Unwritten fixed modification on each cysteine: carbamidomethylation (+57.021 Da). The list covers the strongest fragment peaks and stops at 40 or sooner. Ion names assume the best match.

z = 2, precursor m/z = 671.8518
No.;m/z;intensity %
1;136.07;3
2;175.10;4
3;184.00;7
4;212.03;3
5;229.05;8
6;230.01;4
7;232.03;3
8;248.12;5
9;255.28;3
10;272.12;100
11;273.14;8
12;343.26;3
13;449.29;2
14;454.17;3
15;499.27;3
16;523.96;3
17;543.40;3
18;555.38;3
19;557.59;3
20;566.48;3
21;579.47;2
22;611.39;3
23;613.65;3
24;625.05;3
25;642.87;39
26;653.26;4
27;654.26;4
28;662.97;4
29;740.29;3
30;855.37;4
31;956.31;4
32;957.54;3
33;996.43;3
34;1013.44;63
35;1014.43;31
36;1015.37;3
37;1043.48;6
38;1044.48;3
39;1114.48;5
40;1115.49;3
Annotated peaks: y1 at 175.10, a10 at 1043.48, y2 or b3 at 272.12, parent-H2O++ at 662.97
Interpretation: SPSIDSIQKDPR (confidence 40%); or QVTNGGDGVTAVPK (confidence 10%)
More than one sequence is compatible with the scan.

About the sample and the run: Origin (species): Homo sapiens. Cleaved with trypsin. Instrument: Orbitrap Fusion Lumos. Expect fragment mass errors of up to 0.5 m/z.